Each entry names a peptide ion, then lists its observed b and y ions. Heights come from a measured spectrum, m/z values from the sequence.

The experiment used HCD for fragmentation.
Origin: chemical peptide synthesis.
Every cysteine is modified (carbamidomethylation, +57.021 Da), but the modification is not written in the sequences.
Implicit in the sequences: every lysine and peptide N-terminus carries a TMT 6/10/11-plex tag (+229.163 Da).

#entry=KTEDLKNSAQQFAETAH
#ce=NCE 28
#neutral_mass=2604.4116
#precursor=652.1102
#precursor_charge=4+
peak_mz      intensity    label
156.077      1.00         y1
227.114      0.16         y2
294.218      0.02         b1^2
328.162      0.09         y3
409.263      0.02         b3^2
457.204      0.03         y4
466.776      0.17         b4^2
468.301      0.02         b6^3
506.315      0.04         b7^3
528.241      0.04         y5
535.326      0.05         b8^3
559.005      0.12         b9^3
601.691      0.20         b10^3
644.377      0.65         b11^3
675.310      0.05         y6
693.400      0.37         b12^3
717.079      0.38         b13^3
760.093      0.51         b14^3
793.776      0.21         b15^3
817.455      0.24         b16^3
837.444      0.04         y13^2
838.003      0.08         b9^2
902.033      0.07         b10^2
966.062      0.08         b11^2
1039.596     0.04         b12^2
1075.115     0.02         b13^2
1139.636     0.03         b14^2
1190.160     0.02         b15^2

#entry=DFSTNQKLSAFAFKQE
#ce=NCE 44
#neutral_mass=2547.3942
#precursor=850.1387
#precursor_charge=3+
peak_mz      intensity    label
148.060      0.01         y1
276.119      0.02         y2
345.197      1.00         b1
492.266      0.23         b2
579.298      0.19         b3
633.377      0.12         y3
640.356      0.11         b7^2
680.345      0.08         b4
696.898      0.04         b8^2
740.414      0.08         b9^2
775.933      0.04         b10^2
780.445      0.07         y4
794.388      0.11         b5
849.467      0.03         b11^2
851.482      0.06         y5
922.447      0.12         b6
958.520      0.01         b13^2
998.551      0.03         y6
1069.588     0.02         y7
1156.620     0.03         y8
1269.704     0.01         y9
1279.705     0.02         b7

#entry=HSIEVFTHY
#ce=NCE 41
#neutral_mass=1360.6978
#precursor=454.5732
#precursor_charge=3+
peak_mz      intensity    label
182.081      0.29         y1
184.118      0.28         b1^2
227.634      0.16         b2^2
284.176      0.02         b3^2
319.140      0.57         y2
348.698      0.16         b4^2
367.229      1.00         b1
420.188      0.12         y3
454.261      0.97         b2
567.256      0.07         y4
567.345      0.17         b3
696.388      0.40         b4
795.456      0.10         b5

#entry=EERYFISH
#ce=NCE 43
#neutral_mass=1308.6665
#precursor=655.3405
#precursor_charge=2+
peak_mz      intensity    label
156.077      1.00         y1
243.109      0.33         y2
356.193      0.04         y3
359.213      0.20         b1
404.214      0.07         b4^2
477.748      0.10         b5^2
488.255      0.18         b2
503.261      0.02         y4
534.290      0.04         b6^2
577.806      0.03         b7^2
644.357      0.08         b3
666.325      0.01         y5
807.420      0.04         b4
822.426      0.04         y6
951.468      0.08         y7
954.488      0.08         b5
1067.572     0.02         b6